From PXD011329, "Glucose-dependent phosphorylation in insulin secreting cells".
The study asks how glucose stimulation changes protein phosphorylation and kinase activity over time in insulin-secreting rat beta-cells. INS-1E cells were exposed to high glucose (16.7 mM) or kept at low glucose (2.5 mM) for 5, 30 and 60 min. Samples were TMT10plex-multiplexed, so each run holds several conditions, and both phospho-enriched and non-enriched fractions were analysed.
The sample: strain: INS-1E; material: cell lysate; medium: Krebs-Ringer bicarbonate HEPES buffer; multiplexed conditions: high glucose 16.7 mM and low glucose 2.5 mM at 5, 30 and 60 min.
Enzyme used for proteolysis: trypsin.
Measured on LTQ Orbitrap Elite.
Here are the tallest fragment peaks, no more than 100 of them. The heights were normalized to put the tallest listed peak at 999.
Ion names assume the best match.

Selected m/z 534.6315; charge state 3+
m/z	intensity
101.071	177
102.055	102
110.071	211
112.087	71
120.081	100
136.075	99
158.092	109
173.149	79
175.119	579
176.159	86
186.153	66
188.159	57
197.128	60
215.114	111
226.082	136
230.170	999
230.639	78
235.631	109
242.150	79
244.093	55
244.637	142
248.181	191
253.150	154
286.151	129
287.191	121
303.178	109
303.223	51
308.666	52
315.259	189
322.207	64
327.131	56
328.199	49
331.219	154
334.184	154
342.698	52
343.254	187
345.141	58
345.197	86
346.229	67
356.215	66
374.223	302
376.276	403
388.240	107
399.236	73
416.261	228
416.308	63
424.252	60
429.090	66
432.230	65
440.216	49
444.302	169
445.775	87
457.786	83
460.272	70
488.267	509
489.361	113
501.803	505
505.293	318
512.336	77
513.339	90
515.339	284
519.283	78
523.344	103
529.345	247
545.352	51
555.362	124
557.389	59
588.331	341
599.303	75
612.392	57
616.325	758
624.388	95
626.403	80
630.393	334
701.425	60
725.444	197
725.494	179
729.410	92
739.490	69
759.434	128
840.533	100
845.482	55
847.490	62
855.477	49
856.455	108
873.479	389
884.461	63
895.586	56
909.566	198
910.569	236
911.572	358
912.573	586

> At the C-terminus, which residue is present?
It is arginine (R).

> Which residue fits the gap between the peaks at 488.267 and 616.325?
Gap: 128.058 | Match: glutamine (Q) | Residue mass: 128.059

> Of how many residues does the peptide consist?
It contains 12 residues.

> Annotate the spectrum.
175.119: y(1) +R
303.178: y(2) +Q
416.261: y(3) +L
529.345: y(4) +L
630.393: y(5) +T
759.434: y(6) +E
873.479: y(7) +N
287.191: b(1) +(tmt)-G
374.223: b(2) +S
488.267: b(3) +N
616.325: b(4) +Q
729.410: b(5) +L
158.092: y(1)-NH3
286.151: y(2)-NH3
399.236: y(3)-NH3
856.455: y(7)-NH3
356.215: b(2)-H2O
599.303: b(4)-NH3
346.229: a(2)
460.272: a(3)
588.331: a(4)
327.131: internal NET-H2O
345.141: internal NET
101.071: immonium Q
102.055: immonium E
112.087: immonium R-NH3
230.170: cleaved tag

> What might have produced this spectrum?
(tmt)-GSNQLNETLLQR [99%]

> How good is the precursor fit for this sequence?
With a calculated m/z of 534.6318, the error comes to -0.6 ppm.